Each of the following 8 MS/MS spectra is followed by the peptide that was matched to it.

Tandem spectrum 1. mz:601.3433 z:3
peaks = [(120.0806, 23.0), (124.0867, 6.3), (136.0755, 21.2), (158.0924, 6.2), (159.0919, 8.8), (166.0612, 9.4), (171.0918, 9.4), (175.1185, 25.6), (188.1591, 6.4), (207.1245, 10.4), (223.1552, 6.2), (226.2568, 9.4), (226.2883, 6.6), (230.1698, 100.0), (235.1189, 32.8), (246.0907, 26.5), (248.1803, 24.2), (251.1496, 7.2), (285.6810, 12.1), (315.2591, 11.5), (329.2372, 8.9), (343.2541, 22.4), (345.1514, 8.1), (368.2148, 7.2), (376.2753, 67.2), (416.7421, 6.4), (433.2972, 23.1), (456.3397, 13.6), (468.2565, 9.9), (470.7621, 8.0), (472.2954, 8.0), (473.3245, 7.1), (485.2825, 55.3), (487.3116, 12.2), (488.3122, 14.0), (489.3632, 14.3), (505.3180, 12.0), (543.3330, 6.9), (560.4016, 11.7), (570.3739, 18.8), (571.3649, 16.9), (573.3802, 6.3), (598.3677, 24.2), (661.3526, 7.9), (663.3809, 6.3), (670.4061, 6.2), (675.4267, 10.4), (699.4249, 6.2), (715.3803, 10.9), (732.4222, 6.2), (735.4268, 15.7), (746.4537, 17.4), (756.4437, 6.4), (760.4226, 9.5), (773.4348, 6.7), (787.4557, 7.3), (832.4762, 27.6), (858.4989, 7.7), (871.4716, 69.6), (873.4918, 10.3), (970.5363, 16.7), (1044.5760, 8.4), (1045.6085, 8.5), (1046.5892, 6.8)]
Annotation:
m/z 175.1185: y1
m/z 485.2825: y4
m/z 598.3677: y5
m/z 735.4268: y6
m/z 368.2148: y6++
m/z 832.4762: y7
m/z 416.7421: y7++
m/z 343.2541: b1
m/z 456.3397: b2
m/z 570.3739: b3
m/z 699.4249: b4
m/z 756.4437: b5
m/z 871.4716: b6
m/z 970.5363: b7
m/z 158.0924: y1-NH3
m/z 468.2565: y4-NH3
m/z 315.2591: a1
m/z 230.1698: tag ion
Rank 1: [TMT6plex]-LINEGDVPHLPVNR (0.99)
Modified residues: a TMT 6/10/11-plex tag on the N-terminus; Precursor error: +1.7 ppm; Cleavages seen: 11 of 13; Protein: Bromodomain and WD repeat-containing protein 3 (BRWD3, Q6RI45); Organism: Homo sapiens

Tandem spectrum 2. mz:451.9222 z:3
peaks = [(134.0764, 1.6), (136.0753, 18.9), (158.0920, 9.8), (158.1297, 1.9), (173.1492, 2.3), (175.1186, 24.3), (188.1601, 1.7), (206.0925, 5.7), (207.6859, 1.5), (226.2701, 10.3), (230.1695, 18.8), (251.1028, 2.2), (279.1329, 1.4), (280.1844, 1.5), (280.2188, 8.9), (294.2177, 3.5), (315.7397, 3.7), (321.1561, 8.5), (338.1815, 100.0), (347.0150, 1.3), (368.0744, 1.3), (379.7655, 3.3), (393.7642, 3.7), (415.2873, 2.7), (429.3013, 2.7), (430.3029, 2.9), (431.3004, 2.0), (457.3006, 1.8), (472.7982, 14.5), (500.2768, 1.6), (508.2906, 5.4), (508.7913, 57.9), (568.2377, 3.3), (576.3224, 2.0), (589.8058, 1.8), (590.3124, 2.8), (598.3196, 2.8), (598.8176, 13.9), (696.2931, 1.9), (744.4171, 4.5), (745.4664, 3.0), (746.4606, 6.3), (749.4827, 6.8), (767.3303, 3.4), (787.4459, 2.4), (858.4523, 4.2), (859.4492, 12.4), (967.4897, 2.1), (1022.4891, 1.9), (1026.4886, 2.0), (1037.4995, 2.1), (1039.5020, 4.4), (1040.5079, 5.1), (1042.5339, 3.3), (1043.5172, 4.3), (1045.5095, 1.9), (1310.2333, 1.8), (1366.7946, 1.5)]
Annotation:
m/z 175.1186: y1
m/z 338.1815: y2
m/z 568.2377: y4
m/z 696.2931: y5
m/z 767.3303: y6
m/z 294.2177: b1++
m/z 393.7642: b3++
m/z 508.7913: b5++
m/z 158.0920: y1-NH3
m/z 321.1561: y2-NH3
m/z 500.2768: b5-NH3++
m/z 136.0753: imm. Y
m/z 230.1695: tag ion
Rank 1: [TMT6plex]-K[TMT6plex]AQDDYR (0.98)
Modified residues: a TMT 6/10/11-plex tag on the N-terminus and a TMT 6/10/11-plex tag on K1; Precursor error: -0.5 ppm; Cleavages seen: 5 of 6; Protein: Ras GTPase-activating-like protein IQGAP3 (IQGAP3, Q86VI3); Organism: Homo sapiens

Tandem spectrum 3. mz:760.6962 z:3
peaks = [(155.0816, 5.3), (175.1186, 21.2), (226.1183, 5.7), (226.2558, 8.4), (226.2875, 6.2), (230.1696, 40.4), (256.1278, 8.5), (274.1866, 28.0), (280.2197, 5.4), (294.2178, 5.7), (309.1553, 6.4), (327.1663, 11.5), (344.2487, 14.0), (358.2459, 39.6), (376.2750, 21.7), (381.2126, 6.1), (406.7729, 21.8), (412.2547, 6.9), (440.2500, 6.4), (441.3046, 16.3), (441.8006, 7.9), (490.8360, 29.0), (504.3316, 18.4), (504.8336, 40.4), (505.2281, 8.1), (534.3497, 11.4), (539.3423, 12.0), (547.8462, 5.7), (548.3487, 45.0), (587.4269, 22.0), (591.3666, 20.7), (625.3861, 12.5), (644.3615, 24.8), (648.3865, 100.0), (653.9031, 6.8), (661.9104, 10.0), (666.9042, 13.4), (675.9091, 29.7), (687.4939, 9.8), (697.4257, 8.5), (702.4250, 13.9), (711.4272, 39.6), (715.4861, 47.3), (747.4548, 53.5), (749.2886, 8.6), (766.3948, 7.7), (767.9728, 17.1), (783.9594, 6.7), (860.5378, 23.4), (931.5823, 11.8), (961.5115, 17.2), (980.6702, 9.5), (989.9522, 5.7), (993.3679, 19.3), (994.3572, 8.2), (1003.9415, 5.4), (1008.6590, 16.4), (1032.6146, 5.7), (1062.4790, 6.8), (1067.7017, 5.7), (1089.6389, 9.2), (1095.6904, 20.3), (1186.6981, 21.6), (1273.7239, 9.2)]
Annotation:
m/z 175.1186: y1
m/z 274.1866: y2
m/z 961.5115: y8
m/z 644.3615: y11++
m/z 766.3948: y13++
m/z 505.2281: b2
m/z 749.2886: b4
m/z 993.3679: b6
m/z 1003.9415: b15++
m/z 230.1696: tag ion
Rank 1: [TMT6plex]-C[Carbamidomethyl]DEDEDIGRPQVFSEVR (0.90)
Modified residues: a TMT 6/10/11-plex tag on the N-terminus and carbamidomethylation on C1; Precursor error: -1.0 ppm; Cleavages seen: 6 of 16; Protein: Cation-independent mannose-6-phosphate receptor (IGF2R, P11717); Organism: Homo sapiens

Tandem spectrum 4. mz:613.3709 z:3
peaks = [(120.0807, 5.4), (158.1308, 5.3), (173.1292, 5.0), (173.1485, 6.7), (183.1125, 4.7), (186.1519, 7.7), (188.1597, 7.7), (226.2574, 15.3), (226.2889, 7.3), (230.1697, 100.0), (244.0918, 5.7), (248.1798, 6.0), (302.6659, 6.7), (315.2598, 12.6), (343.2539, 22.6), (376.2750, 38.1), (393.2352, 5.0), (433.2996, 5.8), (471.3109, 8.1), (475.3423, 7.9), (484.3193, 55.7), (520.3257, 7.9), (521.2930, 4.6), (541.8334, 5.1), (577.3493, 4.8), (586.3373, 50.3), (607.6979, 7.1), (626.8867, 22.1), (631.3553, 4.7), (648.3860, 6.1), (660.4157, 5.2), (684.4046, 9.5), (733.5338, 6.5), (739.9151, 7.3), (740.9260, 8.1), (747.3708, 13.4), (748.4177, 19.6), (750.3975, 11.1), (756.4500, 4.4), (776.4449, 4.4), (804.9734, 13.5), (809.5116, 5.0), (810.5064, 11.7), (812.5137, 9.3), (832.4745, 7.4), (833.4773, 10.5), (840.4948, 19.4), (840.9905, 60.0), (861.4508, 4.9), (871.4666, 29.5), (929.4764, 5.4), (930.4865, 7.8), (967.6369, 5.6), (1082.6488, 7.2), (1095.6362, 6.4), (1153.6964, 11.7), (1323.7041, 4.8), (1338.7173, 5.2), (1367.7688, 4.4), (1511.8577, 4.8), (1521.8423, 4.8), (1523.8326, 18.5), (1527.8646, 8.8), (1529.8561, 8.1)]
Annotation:
m/z 376.2750: y1
m/z 733.5338: y2
m/z 967.6369: y4
m/z 484.3193: y4++
m/z 1082.6488: y5
m/z 541.8334: y5++
m/z 1153.6964: y6
m/z 577.3493: y6++
m/z 626.8867: y7++
m/z 684.4046: y8++
m/z 748.4177: y9++
m/z 343.2539: b1
m/z 471.3109: b2
m/z 586.3373: b3
m/z 756.4500: b5
m/z 871.4666: b6
m/z 739.9151: y9-NH3++
m/z 315.2598: a1
m/z 607.6979: parent-NH3+++
m/z 244.0918: internal QD
m/z 120.0807: imm. F
m/z 230.1697: tag ion
Rank 1: [TMT6plex]-LQDVADSFK[TMT6plex]K[TMT6plex] (0.99)
Modified residues: a TMT 6/10/11-plex tag on the N-terminus, a TMT 6/10/11-plex tag on K9 and a TMT 6/10/11-plex tag on K10; Precursor error: -0.5 ppm; Cleavages seen: 8 of 9

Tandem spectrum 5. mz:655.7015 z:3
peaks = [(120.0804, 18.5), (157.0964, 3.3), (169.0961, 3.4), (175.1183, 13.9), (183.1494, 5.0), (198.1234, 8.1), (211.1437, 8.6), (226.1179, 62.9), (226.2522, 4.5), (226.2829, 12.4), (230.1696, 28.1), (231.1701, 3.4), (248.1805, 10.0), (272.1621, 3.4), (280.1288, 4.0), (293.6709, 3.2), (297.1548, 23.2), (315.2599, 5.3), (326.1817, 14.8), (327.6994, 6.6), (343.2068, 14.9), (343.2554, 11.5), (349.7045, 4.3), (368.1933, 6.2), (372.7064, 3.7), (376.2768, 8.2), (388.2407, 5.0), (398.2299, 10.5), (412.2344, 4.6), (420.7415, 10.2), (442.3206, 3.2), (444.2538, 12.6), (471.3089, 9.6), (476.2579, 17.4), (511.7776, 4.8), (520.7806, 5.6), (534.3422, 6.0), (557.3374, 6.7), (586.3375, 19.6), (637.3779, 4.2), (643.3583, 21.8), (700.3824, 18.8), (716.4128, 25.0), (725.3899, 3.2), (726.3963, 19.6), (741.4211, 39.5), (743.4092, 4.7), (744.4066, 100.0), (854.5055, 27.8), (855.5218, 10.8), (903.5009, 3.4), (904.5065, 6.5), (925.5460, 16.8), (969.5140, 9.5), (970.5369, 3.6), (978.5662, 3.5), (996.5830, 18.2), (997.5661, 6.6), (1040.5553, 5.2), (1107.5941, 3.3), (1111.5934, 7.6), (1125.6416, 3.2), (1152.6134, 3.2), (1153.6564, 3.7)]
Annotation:
m/z 175.1183: y1
m/z 343.2068: y3
m/z 444.2538: y4
m/z 557.3374: y5
m/z 327.6994: y6++
m/z 741.4211: y7
m/z 854.5055: y8
m/z 925.5460: y9
m/z 996.5830: y10
m/z 343.2554: b1
m/z 471.3089: b2
m/z 586.3375: b3
m/z 643.3583: b4
m/z 744.4066: b5
m/z 969.5140: b7
m/z 1040.5553: b8
m/z 1111.5934: b9
m/z 326.1817: y3-NH3
m/z 978.5662: y10-H2O
m/z 726.3963: b5-H2O
m/z 315.2599: a1
m/z 716.4128: a5
m/z 169.0961: internal PA
m/z 183.1494: internal PL-CO
m/z 198.1234: internal PQ-CO
m/z 211.1437: internal PL
m/z 226.1179: internal PQ
m/z 297.1548: internal PQA
m/z 368.1933: internal PQAA
m/z 230.1696: tag ion
Rank 1: [TMT6plex]-LQDGTPQAALSPLTPAR (0.99)
Modified residues: a TMT 6/10/11-plex tag on the N-terminus; Precursor error: -3.4 ppm; Cleavages seen: 14 of 16; Protein: Smoothelin (SMTN, P53814); Organism: Homo sapiens

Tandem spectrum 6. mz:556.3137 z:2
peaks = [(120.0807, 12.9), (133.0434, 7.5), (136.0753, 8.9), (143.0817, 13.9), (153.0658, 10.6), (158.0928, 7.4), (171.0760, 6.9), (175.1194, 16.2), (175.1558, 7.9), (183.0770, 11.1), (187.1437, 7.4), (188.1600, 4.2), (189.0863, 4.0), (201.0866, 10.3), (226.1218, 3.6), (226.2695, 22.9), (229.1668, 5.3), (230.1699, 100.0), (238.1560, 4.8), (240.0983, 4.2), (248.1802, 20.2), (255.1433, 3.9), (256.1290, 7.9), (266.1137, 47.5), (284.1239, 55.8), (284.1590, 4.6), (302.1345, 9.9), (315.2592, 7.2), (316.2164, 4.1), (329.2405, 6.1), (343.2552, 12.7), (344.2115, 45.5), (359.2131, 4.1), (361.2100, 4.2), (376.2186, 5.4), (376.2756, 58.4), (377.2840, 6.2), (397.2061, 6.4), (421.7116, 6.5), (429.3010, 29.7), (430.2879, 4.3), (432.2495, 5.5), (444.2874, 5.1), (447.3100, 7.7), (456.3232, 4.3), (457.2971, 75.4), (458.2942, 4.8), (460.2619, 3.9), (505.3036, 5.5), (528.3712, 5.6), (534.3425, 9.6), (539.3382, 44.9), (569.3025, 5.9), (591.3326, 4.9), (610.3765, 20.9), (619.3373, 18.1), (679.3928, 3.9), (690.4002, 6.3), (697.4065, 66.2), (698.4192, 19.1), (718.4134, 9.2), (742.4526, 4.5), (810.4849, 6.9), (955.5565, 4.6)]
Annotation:
m/z 376.2756: y1
m/z 539.3382: y2
m/z 610.3765: y3
m/z 697.4065: y4
m/z 810.4849: y5
m/z 201.0866: b2
m/z 302.1345: b3
m/z 679.3928: y4-H2O
m/z 183.0770: b2-H2O
m/z 284.1239: b3-H2O
m/z 397.2061: b4-H2O
m/z 136.0753: imm. Y
m/z 230.1699: tag ion
Rank 1: [Acetyl]-ASTISAYK[TMT6plex] (0.99)
Modified residues: acetylation on the N-terminus and a TMT 6/10/11-plex tag on K8; Precursor error: +0.4 ppm; Cleavages seen: 6 of 7; Protein: Stathmin-3 (STMN3, Q9NZ72); Organism: Homo sapiens

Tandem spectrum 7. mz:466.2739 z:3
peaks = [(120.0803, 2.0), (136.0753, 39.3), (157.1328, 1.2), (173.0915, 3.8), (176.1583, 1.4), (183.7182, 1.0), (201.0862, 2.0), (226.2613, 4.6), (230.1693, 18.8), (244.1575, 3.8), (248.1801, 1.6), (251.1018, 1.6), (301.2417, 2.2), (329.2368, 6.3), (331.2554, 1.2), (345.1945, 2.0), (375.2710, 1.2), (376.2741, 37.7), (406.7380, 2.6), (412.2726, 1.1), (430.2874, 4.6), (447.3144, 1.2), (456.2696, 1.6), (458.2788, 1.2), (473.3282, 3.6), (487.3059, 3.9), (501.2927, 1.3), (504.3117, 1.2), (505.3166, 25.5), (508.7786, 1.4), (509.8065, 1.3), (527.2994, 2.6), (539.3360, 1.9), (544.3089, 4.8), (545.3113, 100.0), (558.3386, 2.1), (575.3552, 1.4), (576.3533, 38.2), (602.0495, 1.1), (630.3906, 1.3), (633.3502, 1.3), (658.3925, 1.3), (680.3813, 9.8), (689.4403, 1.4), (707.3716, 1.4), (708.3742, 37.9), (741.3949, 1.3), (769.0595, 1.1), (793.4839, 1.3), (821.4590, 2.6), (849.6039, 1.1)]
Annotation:
m/z 376.2741: y1
m/z 505.3166: y2
m/z 576.3533: y3
m/z 689.4403: y4
m/z 329.2368: b1
m/z 430.2874: b2
m/z 545.3113: b3
m/z 708.3742: b4
m/z 821.4590: b5
m/z 487.3059: y2-H2O
m/z 244.1575: y2-H2O++
m/z 558.3386: y3-H2O
m/z 412.2726: b2-H2O
m/z 527.2994: b3-H2O
m/z 301.2417: a1
m/z 680.3813: a4
m/z 173.0915: internal AE-CO
m/z 201.0862: internal AE
m/z 136.0753: imm. Y
m/z 230.1693: tag ion
Rank 1: [TMT6plex]-VTDYIAEK[TMT6plex] (0.99)
Modified residues: a TMT 6/10/11-plex tag on the N-terminus and a TMT 6/10/11-plex tag on K8; Precursor error: -1.2 ppm; Cleavages seen: 7 of 7; Protein: Exocyst complex component 7 (EXOC7, Q9UPT5); Organism: Homo sapiens

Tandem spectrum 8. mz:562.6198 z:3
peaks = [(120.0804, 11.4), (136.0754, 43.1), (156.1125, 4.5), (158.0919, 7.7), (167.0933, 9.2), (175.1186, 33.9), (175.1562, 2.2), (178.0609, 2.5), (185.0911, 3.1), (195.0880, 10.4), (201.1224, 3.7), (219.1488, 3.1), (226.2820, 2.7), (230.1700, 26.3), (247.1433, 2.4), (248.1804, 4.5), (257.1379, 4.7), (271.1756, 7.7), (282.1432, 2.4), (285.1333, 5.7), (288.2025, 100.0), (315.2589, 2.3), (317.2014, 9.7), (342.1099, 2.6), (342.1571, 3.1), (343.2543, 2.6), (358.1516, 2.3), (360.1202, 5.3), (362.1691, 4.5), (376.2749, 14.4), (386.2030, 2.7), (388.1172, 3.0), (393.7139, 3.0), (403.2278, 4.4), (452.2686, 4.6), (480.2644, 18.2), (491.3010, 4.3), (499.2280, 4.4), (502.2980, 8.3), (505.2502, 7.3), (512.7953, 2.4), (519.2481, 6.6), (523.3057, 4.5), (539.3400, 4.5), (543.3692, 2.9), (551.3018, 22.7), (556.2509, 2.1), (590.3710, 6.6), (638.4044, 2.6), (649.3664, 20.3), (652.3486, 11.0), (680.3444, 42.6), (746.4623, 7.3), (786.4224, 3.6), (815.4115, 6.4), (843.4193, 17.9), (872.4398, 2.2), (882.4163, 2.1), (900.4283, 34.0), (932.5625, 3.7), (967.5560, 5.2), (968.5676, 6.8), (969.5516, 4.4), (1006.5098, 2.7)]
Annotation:
m/z 175.1186: y1
m/z 288.2025: y2
m/z 403.2278: y3
m/z 502.2980: y4
m/z 649.3664: y5
m/z 786.4224: y6
m/z 393.7139: y6++
m/z 1006.5098: y8
m/z 317.2014: b1
m/z 480.2644: b2
m/z 551.3018: b3
m/z 680.3444: b4
m/z 900.4283: b6
m/z 519.2481: b7++
m/z 158.0919: y1-NH3
m/z 271.1756: y2-NH3
m/z 386.2030: y3-NH3
m/z 882.4163: b6-H2O
m/z 452.2686: a2
m/z 523.3057: a3
m/z 652.3486: a4
m/z 167.0933: internal GH-CO
m/z 195.0880: internal GH
m/z 219.1488: internal FV-CO
m/z 247.1433: internal FV
m/z 257.1379: internal HF-CO
m/z 285.1333: internal HF
m/z 342.1571: internal GHF
m/z 358.1516: internal YGH
m/z 362.1691: internal FVD
m/z 499.2280: internal HFVD
m/z 120.0804: imm. F
m/z 136.0754: imm. Y
m/z 230.1700: tag ion
Rank 1: [TMT6plex]-SYAEYGHFVDIR (0.99)
Modified residues: a TMT 6/10/11-plex tag on the N-terminus; Precursor error: -2.2 ppm; Cleavages seen: 10 of 11; Protein: Transcription initiation factor TFIID subunit 2 (TAF2, Q6P1X5); Organism: Homo sapiens

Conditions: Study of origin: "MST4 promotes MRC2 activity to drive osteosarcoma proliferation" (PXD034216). The biological source of the sample is Homo sapiens. Proteolysis was carried out with trypsin. Instrument used: Orbitrap Fusion. Fragmentation used: HCD.